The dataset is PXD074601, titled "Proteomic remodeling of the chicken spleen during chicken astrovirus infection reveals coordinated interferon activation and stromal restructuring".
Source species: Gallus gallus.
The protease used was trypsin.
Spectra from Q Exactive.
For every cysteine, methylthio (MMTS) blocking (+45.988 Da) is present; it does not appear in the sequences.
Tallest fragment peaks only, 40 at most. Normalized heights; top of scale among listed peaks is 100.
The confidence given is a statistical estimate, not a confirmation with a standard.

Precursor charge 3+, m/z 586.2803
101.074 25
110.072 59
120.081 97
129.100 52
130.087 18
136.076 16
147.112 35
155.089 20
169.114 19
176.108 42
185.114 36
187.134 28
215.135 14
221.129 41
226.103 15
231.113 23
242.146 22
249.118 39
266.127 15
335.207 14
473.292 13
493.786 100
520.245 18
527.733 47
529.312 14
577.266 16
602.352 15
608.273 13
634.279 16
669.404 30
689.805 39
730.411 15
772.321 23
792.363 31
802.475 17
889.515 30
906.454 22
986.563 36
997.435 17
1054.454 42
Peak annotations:
* 110.072 = imm. H
* 120.081 = imm. F
* 130.087 = y1-17
* 147.112 = y1
* 221.129 = a2
* 231.113 = b2-18
* 266.127 = internal QH
* 527.733 = y10^2+
* 577.266 = y11^2+
* 634.279 = y12^2+
* 689.805 = y13-17^2+
* 772.321 = y7
* 997.435 = y9
* 1054.454 = y10
Peptide call: FTIQNVGPQHDGDNSK
Est. probability: 90%
Formula: C74H113N23O27 | Explained intensity: 41% | Cleavages seen: 6 of 15